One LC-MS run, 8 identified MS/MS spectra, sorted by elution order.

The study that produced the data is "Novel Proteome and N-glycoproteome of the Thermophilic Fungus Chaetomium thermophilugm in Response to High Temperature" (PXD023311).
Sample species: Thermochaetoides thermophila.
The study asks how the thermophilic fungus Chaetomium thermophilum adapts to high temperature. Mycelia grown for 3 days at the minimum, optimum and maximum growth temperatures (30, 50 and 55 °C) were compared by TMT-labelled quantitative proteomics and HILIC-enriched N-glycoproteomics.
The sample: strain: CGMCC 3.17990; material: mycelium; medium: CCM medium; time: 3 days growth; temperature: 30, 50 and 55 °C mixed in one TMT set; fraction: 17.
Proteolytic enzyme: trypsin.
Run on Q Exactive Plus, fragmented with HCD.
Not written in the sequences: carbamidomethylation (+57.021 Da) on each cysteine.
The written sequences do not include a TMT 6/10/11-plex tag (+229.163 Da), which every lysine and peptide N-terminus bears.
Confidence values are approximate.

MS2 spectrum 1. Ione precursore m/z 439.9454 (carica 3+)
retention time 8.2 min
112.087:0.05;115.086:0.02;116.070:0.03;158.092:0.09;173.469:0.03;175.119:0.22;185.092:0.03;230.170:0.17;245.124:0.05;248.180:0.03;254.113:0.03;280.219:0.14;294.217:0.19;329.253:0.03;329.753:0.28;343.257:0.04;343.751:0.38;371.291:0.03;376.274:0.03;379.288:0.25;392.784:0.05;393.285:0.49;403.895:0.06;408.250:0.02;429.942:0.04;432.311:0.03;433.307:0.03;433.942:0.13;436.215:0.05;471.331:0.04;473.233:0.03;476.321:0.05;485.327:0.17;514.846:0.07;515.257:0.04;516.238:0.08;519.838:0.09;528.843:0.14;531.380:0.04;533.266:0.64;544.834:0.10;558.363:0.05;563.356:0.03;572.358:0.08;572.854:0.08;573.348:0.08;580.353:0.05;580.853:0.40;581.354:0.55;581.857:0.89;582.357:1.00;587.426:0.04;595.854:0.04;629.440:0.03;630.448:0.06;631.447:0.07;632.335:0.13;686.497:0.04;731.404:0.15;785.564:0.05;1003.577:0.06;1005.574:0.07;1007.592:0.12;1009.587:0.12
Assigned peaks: 175.12 y1, 436.22 y4, 533.27 y5, 632.34 y6, 731.40 y7, 587.43 b1, 294.22 b1++, 686.50 b2, 343.75 b2++, 785.56 b3, 393.29 b3++, 485.33 b5++, 528.84 b6++, 572.36 b7++, 158.09 y1-NH3, 245.12 y2-NH3, 515.26 y5-H2O, 516.24 y5-NH3, 476.32 b5-H2O++, 519.84 b6-H2O++, 563.36 b7-H2O++, 433.94 precursor-H2O+++, 112.09 immonium R-NH3, 230.17 cleaved tag, 572.85 b7++ iso1
Hits:
1. KVVPSSSR	99%
Elemental formula: C52[13C]8H106N14[15N]2O16
Explained intensity: 42%
Backbone bonds with an ion: 7 of 7
Protein: 60S ribosomal protein L2-like protein (CTHT_0023090, G0S4P8)
Position in protein: 156-163

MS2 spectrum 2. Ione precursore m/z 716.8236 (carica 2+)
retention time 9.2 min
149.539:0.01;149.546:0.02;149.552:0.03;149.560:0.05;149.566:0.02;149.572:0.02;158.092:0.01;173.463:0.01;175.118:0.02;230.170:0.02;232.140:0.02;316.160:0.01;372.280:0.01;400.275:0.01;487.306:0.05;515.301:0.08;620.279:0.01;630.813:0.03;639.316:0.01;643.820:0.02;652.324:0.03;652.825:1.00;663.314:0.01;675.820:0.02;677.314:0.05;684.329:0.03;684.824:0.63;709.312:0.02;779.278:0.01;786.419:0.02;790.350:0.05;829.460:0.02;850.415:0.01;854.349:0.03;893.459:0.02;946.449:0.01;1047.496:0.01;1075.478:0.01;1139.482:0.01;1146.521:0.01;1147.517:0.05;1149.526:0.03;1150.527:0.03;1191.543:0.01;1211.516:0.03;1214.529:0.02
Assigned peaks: 175.12 y1, 400.28 b2, 515.30 b3, 850.42 b6, 158.09 y1-NH3, 620.28 y5-CH4SO, 854.35 y7-CH4SO, 786.42 b6-CH4SO, 946.45 b7-CH4SO, 1047.50 b8-CH4SO, 372.28 a2, 487.31 a3, 684.82 precursor-CH4SO++, 230.17 cleaved tag
Hits:
1. GLDM[Oxidation]STCTM[Oxidation]R	90%
Elemental formula: C52[13C]4H98N15[15N]O21S3
Explained intensity: 35%
Backbone bonds with an ion: 4 of 9
Protein: Rab GDP dissociation inhibitor (CTHT_0029670, G0S8F2)
Position in protein: 170-179

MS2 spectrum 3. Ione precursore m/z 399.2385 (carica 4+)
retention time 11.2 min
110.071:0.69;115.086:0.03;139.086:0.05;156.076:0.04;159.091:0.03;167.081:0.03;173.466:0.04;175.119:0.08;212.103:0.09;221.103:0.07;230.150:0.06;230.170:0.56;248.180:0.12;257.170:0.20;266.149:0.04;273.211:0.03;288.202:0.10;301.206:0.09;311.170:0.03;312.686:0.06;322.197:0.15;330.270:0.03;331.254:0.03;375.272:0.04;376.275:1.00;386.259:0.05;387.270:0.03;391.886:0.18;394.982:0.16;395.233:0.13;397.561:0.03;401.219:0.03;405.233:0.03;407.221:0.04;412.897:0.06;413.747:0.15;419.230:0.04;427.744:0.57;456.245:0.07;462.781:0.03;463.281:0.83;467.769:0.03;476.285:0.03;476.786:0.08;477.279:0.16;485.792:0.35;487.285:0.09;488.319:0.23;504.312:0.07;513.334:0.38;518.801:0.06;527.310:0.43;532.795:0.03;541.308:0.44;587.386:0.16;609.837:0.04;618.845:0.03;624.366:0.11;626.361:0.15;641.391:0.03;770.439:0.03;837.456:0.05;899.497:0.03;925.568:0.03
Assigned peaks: 376.28 y1, 513.33 y2, 257.17 y2++, 641.39 y3, 476.29 y6++, 301.21 b1, 487.29 b2, 322.20 b3++, 427.74 b5++, 477.28 b6++, 541.31 b7++, 609.84 b8++, 624.37 y3-NH3, 312.69 y3-NH3++, 467.77 y6-NH3++, 626.36 b3-NH3, 837.46 b5-NH3, 419.23 b5-NH3++, 532.80 b7-NH3++, 273.21 a1, 394.98 precursor-NH3++++, 212.10 internal PN, 311.17 internal PNV, 110.07 immonium H, 159.09 immonium W, 230.17 cleaved tag, 395.23 precursor-NH3++++ iso1
Hits:
1. AWRPNVQHK	99%
Elemental formula: C67[13C]8H118N20[15N]2O16
Explained intensity: 59%
Backbone bonds with an ion: 7 of 8
Protein: Large ribosomal subunit protein bL28m (CTHT_0000620, G0RYU6)
Position in protein: 93-101

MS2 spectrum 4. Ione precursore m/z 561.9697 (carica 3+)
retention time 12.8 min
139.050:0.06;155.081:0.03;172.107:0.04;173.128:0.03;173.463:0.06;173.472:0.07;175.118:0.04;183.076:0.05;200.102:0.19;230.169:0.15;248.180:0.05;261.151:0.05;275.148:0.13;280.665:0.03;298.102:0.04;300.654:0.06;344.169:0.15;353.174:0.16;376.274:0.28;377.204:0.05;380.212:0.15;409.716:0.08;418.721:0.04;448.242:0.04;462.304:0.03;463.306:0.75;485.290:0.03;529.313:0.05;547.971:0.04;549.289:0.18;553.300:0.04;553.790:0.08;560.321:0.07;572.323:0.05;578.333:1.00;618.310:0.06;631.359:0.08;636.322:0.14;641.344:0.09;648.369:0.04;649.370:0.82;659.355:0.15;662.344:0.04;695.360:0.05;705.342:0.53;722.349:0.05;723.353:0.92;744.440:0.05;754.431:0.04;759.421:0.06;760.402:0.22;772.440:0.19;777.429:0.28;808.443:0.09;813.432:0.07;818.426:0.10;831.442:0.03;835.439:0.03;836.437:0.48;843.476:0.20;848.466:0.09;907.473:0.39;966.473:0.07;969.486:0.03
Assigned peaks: 376.27 y1, 463.31 y2, 578.33 y3, 649.37 y4, 777.43 y5, 848.47 y6, 377.20 b1, 448.24 b2, 549.29 b3, 636.32 b4, 723.35 b5, 836.44 b6, 907.47 b7, 560.32 y3-H2O, 280.67 y3-H2O++, 631.36 y4-H2O, 759.42 y5-H2O, 760.40 y5-NH3, 380.21 y5-H2O++, 831.44 y6-NH3, 485.29 b3-CH4SO, 572.32 b4-CH4SO, 618.31 b4-H2O, 659.36 b5-CH4SO, 705.34 b5-H2O, 772.44 b6-CH4SO, 818.43 b6-H2O, 843.48 b7-CH4SO, 695.36 a5, 808.44 a6, 172.11 internal AQ-CO, 200.10 internal AQ, 230.17 cleaved tag
Hits:
1. M[Oxidation]ATSSLAQADSK	99%
Elemental formula: C64[13C]8H124N16[15N]2O25S
Explained intensity: 81%
Backbone bonds with an ion: 11 of 11
Protein: coproporphyrinogen oxidase (CTHT_0005000, G0RY10)
Position in protein: 1-12

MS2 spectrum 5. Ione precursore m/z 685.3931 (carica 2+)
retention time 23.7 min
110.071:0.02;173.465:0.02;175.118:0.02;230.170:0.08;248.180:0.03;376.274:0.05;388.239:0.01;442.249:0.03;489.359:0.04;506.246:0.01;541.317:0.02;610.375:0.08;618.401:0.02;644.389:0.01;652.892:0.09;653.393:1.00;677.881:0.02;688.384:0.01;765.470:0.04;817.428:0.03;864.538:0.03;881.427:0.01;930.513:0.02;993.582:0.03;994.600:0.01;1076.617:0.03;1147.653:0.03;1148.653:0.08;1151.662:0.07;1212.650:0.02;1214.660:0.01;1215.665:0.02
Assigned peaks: 376.27 y1, 489.36 y2, 618.40 y3, 765.47 y4, 864.54 y5, 993.58 y6, 506.25 b2, 881.43 b5, 442.25 b2-CH4SO, 541.32 b3-CH4SO, 688.38 b4-CH4SO, 817.43 b5-CH4SO, 930.51 b6-CH4SO, 653.39 precursor-CH4SO++, 230.17 cleaved tag
Hits:
1. M[Oxidation]EVFELK	90%
Elemental formula: C57[13C]8H106N10[15N]2O17S
Explained intensity: 72%
Backbone bonds with an ion: 6 of 6
Protein: CTP synthase (CTHT_0000390, G0RXU2)
Position in protein: 515-521

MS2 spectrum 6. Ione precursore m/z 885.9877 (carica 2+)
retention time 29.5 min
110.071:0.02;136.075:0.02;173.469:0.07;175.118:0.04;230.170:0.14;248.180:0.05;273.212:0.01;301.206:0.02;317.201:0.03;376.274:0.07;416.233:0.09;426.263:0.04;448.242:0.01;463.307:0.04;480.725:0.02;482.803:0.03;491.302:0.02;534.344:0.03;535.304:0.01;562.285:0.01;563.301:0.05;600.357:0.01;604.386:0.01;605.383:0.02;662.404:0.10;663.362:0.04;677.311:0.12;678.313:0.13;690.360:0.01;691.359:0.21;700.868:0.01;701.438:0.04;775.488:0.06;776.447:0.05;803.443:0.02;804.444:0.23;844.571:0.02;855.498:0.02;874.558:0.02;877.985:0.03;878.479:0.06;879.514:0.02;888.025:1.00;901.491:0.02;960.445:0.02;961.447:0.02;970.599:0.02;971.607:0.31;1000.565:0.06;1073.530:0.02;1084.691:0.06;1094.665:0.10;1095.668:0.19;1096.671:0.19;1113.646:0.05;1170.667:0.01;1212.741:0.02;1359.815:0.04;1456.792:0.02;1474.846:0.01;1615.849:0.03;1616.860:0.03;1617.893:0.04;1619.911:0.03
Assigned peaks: 175.12 y1, 1094.67 y10, 317.20 b1, 448.24 b2, 562.29 b3, 677.31 b4, 230.17 cleaved tag
Hits:
1. SMNDPNAIVNLVVR	90%
Elemental formula: C73[13C]4H132N21[15N]O23S
Explained intensity: 10%
Backbone bonds with an ion: 5 of 13
Protein: Survival factor 1 (CTHT_0031420, G0S4L4)
Position in protein: 140-153

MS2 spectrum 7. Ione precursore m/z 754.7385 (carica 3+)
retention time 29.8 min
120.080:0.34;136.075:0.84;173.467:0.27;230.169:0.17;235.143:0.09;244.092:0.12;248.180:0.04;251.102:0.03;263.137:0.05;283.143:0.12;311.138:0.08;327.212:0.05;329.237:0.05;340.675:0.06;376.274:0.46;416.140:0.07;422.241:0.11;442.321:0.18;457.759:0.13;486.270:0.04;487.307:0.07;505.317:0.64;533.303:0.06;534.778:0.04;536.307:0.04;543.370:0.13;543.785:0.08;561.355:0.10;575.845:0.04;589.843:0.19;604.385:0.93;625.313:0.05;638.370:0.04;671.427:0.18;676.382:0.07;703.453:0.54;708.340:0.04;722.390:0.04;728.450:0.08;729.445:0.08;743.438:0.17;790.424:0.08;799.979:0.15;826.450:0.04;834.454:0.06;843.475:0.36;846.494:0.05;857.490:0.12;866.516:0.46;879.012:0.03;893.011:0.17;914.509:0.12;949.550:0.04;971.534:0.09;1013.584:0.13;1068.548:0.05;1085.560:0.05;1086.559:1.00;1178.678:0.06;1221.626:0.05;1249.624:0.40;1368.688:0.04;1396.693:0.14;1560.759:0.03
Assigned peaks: 376.27 y1, 505.32 y2, 604.39 y3, 703.45 y4, 866.52 y5, 1013.58 y6, 329.24 b1, 442.32 b2, 543.37 b3, 671.43 b4, 728.45 b5, 843.48 b6, 914.51 b7, 971.53 b8, 1086.56 b9, 1249.62 b10, 1396.69 b11, 487.31 y2-H2O, 826.45 b6-NH3, 1068.55 b9-H2O, 1221.63 a10, 1368.69 a11, 235.14 internal YV-CO, 244.09 internal GDA, 263.14 internal YV, 283.14 internal YF-CO, 311.14 internal YF, 120.08 immonium F, 136.08 immonium Y, 230.17 cleaved tag
Hits:
1. VITQGDAGDYFYVVEK	99%
Elemental formula: C99[13C]8H162N20[15N]2O31
Explained intensity: 75%
Backbone bonds with an ion: 15 of 15
Protein: cAMP-dependent protein kinase regulatory subunit (CTHT_0052350, G0SDM9)
Position in protein: 160-175

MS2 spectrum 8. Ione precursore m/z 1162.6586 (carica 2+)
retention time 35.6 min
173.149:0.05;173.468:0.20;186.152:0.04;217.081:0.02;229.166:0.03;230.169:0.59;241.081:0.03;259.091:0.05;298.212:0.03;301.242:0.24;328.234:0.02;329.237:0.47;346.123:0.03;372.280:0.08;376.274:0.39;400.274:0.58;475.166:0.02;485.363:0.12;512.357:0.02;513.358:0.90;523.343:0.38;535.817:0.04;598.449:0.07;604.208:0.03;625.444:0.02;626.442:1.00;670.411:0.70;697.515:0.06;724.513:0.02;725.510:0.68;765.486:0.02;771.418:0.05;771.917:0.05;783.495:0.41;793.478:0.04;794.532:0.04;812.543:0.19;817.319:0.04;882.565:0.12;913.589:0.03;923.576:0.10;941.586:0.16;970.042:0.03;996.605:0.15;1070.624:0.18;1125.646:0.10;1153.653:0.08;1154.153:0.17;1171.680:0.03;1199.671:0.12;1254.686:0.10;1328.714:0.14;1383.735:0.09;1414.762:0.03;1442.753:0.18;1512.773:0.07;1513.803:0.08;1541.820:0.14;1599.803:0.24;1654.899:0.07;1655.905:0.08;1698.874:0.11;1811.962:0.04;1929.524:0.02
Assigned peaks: 376.27 y1, 523.34 y2, 670.41 y3, 783.50 y4, 882.57 y5, 996.61 y6, 1125.65 y7, 1254.69 y8, 1383.74 y9, 1512.77 y10, 1599.80 y11, 1698.87 y12, 1811.96 y13, 329.24 b1, 400.27 b2, 513.36 b3, 626.44 b4, 725.51 b5, 812.54 b6, 941.59 b7, 1070.62 b8, 1199.67 b9, 1328.71 b10, 1442.75 b11, 1541.82 b12, 1654.90 b13, 765.49 y4-H2O, 794.53 b6-H2O, 923.58 b7-H2O, 301.24 a1, 372.28 a2, 485.36 a3, 598.45 a4, 697.52 a5, 913.59 a7, 1171.68 a9, 1414.76 a11, 1153.65 precursor-H2O++, 1154.15 precursor-NH3++, 217.08 internal SE, 241.08 internal EE-H2O, 259.09 internal EE, 298.21 internal ALL, 346.12 internal SEE, 475.17 internal SEEE, 230.17 cleaved tag, 1655.91 b13 iso1
Hits:
1. VALLVSEEEENVIFFK	99%
Elemental formula: C103[13C]8H176N20[15N]2O31
Explained intensity: 93%
Backbone bonds with an ion: 15 of 15
Protein: Fructose-1,6-bisphosphatase (CTHT_0042460, G0SAJ0)
Position in protein: 101-116